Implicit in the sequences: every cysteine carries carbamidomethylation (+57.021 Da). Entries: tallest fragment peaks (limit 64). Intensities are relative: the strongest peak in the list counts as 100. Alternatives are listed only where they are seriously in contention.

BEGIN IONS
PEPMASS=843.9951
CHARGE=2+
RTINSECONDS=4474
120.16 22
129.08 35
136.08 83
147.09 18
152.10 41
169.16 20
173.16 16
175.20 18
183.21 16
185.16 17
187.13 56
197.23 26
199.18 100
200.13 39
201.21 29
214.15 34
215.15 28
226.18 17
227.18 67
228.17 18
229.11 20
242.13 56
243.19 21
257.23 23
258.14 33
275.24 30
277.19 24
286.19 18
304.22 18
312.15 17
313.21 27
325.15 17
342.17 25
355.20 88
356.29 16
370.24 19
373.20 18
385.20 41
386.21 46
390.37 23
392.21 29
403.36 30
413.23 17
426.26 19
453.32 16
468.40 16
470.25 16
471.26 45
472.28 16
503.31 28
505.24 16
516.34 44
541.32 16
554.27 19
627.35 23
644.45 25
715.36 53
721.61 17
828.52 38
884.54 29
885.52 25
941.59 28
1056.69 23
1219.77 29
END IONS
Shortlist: {"LIQLYDLLAQIQQK": 0.99}
Modified residues: none
Molecular formula: C78H131N19O22
Mass error: +2.4 ppm
Intensity explained: 49%
Bond coverage: 12 of 13
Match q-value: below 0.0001
Protein match: Transcriptional regulator ModE (modE, P0A9G9)
Protein's organism: Escherichia coli
Observed mass: 1685.976 Da
Fragment annotation: 147.09 y_1; 275.24 y_2; 403.36 y_3; 516.34 y_4; 644.45 y_5; 715.36 y_6; 828.52 y_7; 941.59 y_8; 471.26 y_8++; 1056.69 y_9; 1219.77 y_10; 227.18 b_2; 355.20 b_3; 468.40 b_4; 129.08 y_1-H2O; 257.23 y_2-H2O; 258.14 y_2-NH3; 385.20 y_3-H2O; 386.21 y_3-NH3; 627.35 y_5-NH3; 199.18 a_2; 136.08 imm Y; 356.29 b_3 isotope

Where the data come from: Organism: Escherichia coli. Clinical Escherichia coli and Klebsiella pneumoniae isolates were profiled by whole genome sequencing, broth microdilution susceptibility testing and shotgun proteomics to see which antimicrobial resistance proteins can be detected by LC-MS/MS and explain resistance to beta-lactams, aminoglycosides and fluoroquinolones. Protein abundances, including porins, were compared between resistant and susceptible isolates. Conditions of this sample: material: cell pellet; medium: Mueller-Hinton II broth; time: overnight culture. The proteins underwent trypsin digestion. Spectra from Orbitrap Fusion Lumos, fragmentation method HCD. MS2 resolution: low (0.5 m/z tolerance).